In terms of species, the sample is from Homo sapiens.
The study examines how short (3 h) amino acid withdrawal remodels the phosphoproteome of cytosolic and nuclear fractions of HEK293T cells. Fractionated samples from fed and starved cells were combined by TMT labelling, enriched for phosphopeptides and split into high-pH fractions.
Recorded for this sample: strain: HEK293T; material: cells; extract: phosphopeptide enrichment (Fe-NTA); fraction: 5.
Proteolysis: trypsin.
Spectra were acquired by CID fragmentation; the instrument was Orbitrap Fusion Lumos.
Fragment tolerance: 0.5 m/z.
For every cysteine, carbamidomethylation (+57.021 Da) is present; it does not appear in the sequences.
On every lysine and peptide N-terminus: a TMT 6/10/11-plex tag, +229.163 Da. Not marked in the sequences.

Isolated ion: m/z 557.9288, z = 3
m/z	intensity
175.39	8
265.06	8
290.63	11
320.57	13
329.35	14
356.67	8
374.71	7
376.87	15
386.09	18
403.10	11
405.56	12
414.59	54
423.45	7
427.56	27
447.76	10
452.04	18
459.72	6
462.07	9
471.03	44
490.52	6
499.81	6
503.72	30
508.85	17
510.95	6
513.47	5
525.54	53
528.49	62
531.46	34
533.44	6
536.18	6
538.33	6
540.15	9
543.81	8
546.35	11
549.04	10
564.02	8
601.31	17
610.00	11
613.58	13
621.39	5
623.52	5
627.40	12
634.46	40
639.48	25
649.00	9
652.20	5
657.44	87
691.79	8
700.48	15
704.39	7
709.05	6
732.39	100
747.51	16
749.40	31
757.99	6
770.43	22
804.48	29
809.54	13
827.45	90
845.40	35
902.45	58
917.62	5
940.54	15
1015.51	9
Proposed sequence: GS[Phospho]FMLGLETHDR
Match confidence: 99%
Modifications: phosphorylation on S2 | Share of listed intensity explained: 71% | Residues whose order the peaks leave open: G1-S2
Interpreted peaks:
- 732.39: b4+
- 827.45: y7+
- 657.44: y5+
- 528.49: y4+
- 902.45: b6+
- 414.59: y7++
- 525.54: prec-H3PO4+++
- 471.03: y8++
- 634.46: b4-H3PO4+
- 845.40: b5+
- 749.40: b11++
- 804.48: b6-H3PO4+
- 770.43: y6+
- 452.04: b6++
- 386.09: y6++
- 601.31: b3+
- 747.51: b5-H3PO4+
- 376.87: y6-H2O++
- 940.54: y8+
- 700.48: b11-H3PO4++
- 329.35: y5++
- 610.00: y10++
- 403.10: b6-H3PO4++
- 1015.51: b7+
- 691.79: b10++
- 564.02: b8-H2O++
- 704.39: a4+
- 536.18: y9++
- 917.62: b7-H3PO4+
- 623.52: b9++